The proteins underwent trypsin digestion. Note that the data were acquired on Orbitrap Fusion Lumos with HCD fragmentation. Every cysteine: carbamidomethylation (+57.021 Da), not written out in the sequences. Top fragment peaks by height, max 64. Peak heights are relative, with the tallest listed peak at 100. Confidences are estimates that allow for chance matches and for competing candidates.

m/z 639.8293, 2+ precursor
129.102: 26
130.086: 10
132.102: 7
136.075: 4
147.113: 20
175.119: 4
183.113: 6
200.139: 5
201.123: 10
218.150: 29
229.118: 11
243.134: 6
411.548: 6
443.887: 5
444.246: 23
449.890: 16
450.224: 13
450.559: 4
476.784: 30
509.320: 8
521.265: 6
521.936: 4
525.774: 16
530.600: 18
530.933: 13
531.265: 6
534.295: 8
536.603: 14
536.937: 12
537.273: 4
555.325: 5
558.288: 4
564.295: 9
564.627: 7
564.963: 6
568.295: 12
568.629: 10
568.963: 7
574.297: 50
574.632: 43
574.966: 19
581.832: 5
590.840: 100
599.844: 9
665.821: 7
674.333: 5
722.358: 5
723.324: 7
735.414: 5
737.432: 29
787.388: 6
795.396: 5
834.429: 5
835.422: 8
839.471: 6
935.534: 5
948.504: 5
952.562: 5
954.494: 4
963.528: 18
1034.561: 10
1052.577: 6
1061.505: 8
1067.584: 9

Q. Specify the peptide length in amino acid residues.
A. Number of residues: 11.

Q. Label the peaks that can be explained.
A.
147.113,y1 +K
218.150,y2 +A
444.246,y4 +PE
525.774,y9²⁺
229.118,b2 +ID
555.325,b5 +IGR
1061.505,b9
129.102,y1-H2O
130.086,y1-NH3
200.139,y2-H2O
839.471,y8-H3PO4
952.562,y9-H3PO4
476.784,y9-H3PO4²⁺
1067.584,y10-H3PO4
534.295,y10-H3PO4²⁺
737.432,b7-H3PO4
963.528,b9-H3PO4
1034.561,b10-H3PO4
201.123,a2
590.840,prec-H3PO4²⁺

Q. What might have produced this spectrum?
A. IDIGRLS[Phospho]PEAK (99%)